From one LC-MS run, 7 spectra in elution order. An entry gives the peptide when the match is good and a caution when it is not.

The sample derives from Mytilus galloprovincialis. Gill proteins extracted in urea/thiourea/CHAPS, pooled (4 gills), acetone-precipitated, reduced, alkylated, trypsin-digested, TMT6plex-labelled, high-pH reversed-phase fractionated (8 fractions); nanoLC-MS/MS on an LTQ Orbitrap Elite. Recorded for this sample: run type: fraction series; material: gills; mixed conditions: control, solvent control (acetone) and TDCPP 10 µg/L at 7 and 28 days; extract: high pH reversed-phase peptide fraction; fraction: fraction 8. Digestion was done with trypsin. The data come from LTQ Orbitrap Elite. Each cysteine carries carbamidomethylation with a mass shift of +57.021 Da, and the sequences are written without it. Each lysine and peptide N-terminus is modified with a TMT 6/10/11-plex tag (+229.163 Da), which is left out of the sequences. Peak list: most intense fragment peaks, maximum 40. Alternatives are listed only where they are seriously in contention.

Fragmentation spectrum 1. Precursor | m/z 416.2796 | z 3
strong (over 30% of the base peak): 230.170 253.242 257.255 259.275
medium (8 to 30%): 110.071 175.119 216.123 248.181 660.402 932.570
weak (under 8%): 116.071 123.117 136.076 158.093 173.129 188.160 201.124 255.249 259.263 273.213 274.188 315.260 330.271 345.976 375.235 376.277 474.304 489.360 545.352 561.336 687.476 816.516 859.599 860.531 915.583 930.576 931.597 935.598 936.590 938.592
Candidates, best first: {"KVSVTVR": "90%"}
Ions assigned:
  158.093 y1-NH3
  175.119 y1
  230.170 whole tag
  274.188 y2
  375.235 y3
  474.304 y4
  561.336 y5
  660.402 y6

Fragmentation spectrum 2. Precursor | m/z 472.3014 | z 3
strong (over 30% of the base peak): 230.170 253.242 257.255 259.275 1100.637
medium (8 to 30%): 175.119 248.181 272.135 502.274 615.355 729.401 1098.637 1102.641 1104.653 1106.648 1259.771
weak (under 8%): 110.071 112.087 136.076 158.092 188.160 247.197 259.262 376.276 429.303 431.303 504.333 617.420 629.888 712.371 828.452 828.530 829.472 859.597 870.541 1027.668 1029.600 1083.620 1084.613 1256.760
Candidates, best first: {"KVNLGGVNR": "90%"}
Ions assigned:
  112.087 imm. R-NH3
  158.092 y1-NH3
  175.119 y1
  230.170 whole tag
  272.135 y2-NH3
  502.274 y5
  615.355 y6
  712.371 y7-NH3
  729.401 y7
  1027.668 b6

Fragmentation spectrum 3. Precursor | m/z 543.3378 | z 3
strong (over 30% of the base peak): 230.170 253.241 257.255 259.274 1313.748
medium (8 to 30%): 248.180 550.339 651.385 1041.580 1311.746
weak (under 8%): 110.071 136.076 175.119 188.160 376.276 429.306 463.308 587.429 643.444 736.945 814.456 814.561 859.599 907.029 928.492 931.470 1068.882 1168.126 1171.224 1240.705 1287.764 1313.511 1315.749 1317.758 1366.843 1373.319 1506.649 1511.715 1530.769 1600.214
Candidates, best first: {"KINYTSSK": "90%"}
Ions assigned:
  136.076 imm. Y
  230.170 whole tag
  376.276 y1
  463.308 y2
  550.339 y3
  587.429 b1
  651.385 y4
  814.456 y5
  814.561 b3
  928.492 y6
  1041.580 y7

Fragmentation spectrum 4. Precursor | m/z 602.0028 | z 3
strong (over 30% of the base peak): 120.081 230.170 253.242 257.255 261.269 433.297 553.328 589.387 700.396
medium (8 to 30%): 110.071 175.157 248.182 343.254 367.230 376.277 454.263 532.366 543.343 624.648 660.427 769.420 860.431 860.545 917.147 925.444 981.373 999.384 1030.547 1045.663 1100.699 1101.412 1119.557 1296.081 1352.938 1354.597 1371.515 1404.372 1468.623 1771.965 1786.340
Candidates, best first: {"HSVFCLGNAGVGK": "99%"}
Ions assigned:
  110.071 imm. H
  120.081 imm. F
  230.170 whole tag
  367.230 b1
  376.277 y1
  433.297 y2
  454.263 b2
  532.366 y3
  553.328 b3
  589.387 y4
  660.427 y5
  700.396 b4
  860.431 b5
  1030.547 b7

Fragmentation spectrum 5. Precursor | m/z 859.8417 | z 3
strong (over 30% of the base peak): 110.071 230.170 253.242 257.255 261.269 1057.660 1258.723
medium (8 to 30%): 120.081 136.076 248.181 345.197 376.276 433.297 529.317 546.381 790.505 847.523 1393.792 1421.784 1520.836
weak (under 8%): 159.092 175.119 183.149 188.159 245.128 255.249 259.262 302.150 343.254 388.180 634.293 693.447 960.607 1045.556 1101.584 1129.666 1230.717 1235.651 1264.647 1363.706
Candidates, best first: {"DIQKWEYVPLGPFLGK": "99%"}
Ions assigned:
  120.081 imm. F
  136.076 imm. Y
  159.092 imm. W
  230.170 whole tag
  302.150 internal GPF
  345.197 b1
  376.276 y1
  433.297 y2
  546.381 y3
  693.447 y4
  790.505 y5
  847.523 y6
  960.607 y7
  1057.660 y8
  1129.666 b5
  1230.717 a6
  1258.723 b6
  1393.792 a7
  1421.784 b7

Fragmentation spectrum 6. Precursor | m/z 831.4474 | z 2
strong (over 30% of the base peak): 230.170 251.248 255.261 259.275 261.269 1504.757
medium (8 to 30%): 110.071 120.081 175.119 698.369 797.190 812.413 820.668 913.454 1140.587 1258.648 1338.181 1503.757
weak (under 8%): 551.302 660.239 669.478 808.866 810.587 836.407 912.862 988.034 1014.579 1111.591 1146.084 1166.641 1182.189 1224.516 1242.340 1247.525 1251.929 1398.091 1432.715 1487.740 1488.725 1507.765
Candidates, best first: {"SSFFNTLNSLFR": "70%", "SSFFNTINSIFR": "30%"}
Leucine and isoleucine cannot be told apart here.
Ions assigned (first sequence):
  120.081 imm. F
  175.119 y1
  230.170 whole tag
  551.302 b3
  698.369 b4
  812.413 b5
  913.454 b6
  1111.591 y9
  1140.587 b8
  1258.648 y10

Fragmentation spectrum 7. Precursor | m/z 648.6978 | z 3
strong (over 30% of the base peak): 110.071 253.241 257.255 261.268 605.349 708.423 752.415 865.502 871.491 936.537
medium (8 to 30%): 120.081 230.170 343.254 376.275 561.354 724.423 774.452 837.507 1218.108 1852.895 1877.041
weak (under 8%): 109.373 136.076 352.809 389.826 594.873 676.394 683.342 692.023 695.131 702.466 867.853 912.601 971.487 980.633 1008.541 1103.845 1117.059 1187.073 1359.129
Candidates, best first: {"LFDFLAHYFGQK": "75%", "LFDFIAHYFGQK": "25%"}
Leucine and isoleucine cannot be told apart here.
Ions assigned (first sequence):
  110.071 imm. H
  120.081 imm. F
  136.076 imm. Y
  230.170 whole tag
  343.254 b1
  376.275 y1
  561.354 y3
  605.349 b3
  708.423 y4
  724.423 a4
  752.415 b4
  837.507 a5
  865.502 b5
  871.491 y5
  936.537 b6
  1008.541 y6